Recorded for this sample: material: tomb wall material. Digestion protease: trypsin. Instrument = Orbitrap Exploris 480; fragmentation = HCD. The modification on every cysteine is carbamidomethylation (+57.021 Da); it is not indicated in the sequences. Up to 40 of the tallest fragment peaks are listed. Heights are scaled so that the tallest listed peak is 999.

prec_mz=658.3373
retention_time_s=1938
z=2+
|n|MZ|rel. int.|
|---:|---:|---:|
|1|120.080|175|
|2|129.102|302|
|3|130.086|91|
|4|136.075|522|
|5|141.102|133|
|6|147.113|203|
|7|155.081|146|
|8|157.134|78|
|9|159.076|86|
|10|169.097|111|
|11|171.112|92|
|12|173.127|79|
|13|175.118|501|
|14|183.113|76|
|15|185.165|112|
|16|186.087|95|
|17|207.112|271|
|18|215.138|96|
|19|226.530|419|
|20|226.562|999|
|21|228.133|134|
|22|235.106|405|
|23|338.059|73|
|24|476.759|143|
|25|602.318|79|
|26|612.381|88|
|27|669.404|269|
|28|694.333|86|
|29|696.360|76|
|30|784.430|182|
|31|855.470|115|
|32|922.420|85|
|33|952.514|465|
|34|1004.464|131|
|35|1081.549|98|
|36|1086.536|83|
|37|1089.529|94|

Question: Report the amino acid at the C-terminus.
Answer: It is arginine (R).

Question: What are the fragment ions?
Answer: 175.118 [y1 +R] | 612.381 [y5] | 669.404 [y6 +G] | 784.430 [y7 +D] | 855.470 [y8 +A] | 952.514 [y9 +P] | 476.759 [y9++] | 1081.549 [y10 +E] | 235.106 [b2 +YA] | 207.112 [a2] | 141.102 [internal-PA-CO] | 155.081 [internal-GP] | 169.097 [internal-PA] | 228.133 [internal-VQ] | 136.075 [imm. Y]

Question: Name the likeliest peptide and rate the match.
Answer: YAEPADGPIVQR
Probability: 0.99

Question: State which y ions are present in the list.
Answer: y1, y5, y6, y7, y8, y9 and y10.